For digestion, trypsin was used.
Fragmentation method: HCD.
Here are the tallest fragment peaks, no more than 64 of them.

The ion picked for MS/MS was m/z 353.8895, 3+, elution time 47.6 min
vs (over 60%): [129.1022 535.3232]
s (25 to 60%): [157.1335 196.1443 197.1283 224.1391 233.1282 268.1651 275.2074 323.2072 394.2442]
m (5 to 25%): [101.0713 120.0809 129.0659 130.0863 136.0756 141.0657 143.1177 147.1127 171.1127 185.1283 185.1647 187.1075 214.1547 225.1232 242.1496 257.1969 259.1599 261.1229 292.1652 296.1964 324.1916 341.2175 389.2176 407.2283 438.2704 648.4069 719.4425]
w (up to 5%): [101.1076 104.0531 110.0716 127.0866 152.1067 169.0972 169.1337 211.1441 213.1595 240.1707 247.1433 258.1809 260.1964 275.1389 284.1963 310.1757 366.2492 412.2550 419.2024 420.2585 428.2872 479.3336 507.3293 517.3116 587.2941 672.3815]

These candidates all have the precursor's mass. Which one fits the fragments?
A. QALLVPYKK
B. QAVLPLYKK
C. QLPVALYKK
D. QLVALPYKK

QLVALPYKK, choice D. Matching b and y ions: 5 for A, 5 for B, 4 for C and 10 for D.

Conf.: 99%
Ion assignments: 147.1127 (y1) | 275.2074 (y2) | 438.2704 (y3) | 535.3232 (y4) | 268.1651 (y4 2+) | 648.4069 (y5) | 719.4425 (y6) | 242.1496 (b2) | 341.2175 (b3) | 412.2550 (b4) | 129.1022 (y1-H2O) | 130.0863 (y1-NH3) | 257.1969 (y2-H2O) | 258.1809 (y2-NH3) | 420.2585 (y3-H2O) | 517.3116 (y4-H2O) | 224.1391 (b2-H2O) | 225.1232 (b2-NH3) | 323.2072 (b3-H2O) | 324.1916 (b3-NH3) | 394.2442 (b4-H2O) | 507.3293 (b5-H2O) | 101.0713 (a1) | 214.1547 (a2) | 143.1177 (int VA-CO) | 157.1335 (int AL-CO) | 171.1127 (int VA) | 185.1283 (int AL) | 185.1647 (int LV-CO) | 211.1441 (int LP) | 213.1595 (int LV) | 233.1282 (int PY-CO) | 261.1229 (int PY) | 284.1963 (int LVA) | 292.1652 (int YK) | 389.2176 (int PYK) | 101.1076 (Imm-K) | 136.0756 (Imm-Y)